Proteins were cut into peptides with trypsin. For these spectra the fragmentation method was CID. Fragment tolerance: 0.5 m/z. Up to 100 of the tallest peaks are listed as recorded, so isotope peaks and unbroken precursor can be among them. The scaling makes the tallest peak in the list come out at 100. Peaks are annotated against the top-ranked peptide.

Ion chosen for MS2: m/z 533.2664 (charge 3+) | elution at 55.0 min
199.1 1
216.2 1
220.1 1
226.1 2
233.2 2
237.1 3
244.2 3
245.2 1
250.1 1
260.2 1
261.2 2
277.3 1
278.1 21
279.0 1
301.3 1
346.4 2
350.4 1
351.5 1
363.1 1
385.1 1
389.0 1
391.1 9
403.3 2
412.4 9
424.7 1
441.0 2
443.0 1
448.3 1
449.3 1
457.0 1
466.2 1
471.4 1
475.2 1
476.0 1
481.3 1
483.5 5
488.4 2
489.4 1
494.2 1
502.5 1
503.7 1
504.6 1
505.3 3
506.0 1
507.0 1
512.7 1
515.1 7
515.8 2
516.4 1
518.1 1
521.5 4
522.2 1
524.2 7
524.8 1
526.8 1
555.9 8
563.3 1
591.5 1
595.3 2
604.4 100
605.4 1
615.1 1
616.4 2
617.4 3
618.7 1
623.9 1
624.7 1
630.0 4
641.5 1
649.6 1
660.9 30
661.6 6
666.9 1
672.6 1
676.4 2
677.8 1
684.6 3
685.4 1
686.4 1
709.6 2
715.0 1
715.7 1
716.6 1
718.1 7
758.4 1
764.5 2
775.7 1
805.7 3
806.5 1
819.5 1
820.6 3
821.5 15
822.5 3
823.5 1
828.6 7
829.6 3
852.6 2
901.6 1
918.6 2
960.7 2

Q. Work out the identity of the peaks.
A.
b2: 278.1
b3: 391.1
y6(2+): 412.4
b4: 488.4
b4 M+1: 489.4
y8(2+): 505.3
y9(2+): 555.9
y10-H2O(2+): 595.3
y10(2+): 604.4
y11(2+): 660.9
y12(2+): 718.1

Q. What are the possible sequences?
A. YNIPTADYKEVER
Posterior probability: 0.99